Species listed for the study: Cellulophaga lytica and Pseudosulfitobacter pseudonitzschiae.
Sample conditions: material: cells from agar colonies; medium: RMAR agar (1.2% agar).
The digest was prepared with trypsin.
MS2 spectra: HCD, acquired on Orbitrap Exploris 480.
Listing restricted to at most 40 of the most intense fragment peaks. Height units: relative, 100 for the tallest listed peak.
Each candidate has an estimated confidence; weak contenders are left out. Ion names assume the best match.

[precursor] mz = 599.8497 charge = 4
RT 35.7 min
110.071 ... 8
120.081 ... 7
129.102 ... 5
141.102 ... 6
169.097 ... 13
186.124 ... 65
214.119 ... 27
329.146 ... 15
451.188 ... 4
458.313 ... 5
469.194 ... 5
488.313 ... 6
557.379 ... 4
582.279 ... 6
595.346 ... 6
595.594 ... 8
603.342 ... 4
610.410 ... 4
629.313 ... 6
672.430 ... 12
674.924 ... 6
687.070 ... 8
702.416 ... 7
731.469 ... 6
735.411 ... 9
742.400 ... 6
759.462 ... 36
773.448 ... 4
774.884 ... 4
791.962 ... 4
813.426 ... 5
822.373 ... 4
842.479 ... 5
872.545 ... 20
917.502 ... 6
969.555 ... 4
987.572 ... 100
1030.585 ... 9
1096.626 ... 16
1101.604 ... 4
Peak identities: 110.071 H immonium, 458.313 y4, 557.379 y5, 595.346 p-18^4, 595.594 p-17^4, 610.410 y11^2, 674.924 y12^2, 687.070 y18^3, 731.469 y13^2, 822.373 b7
Match: HSLPEEELIEKLKGVHVLGIR (probable)
Chemical formula: C108H182N30O31 | Monoisotopic mass: 2395.3587 Da | Explained intensity: 12% | Cleavages seen: 7 of 20 | Protein match: D-3-phosphoglycerate dehydrogenase (Celly_0320, F0RHP6) | Protein's organism: Cellulophaga lytica | Measured neutral mass: 2395.370 Da
Likely co-fragmented peptide: NVDLSALEIVK [z=2] - 214.119 b2, 329.146 b3, 488.313 y4, 672.430 y6, 759.462 y7, 872.545 y8, 987.572 y9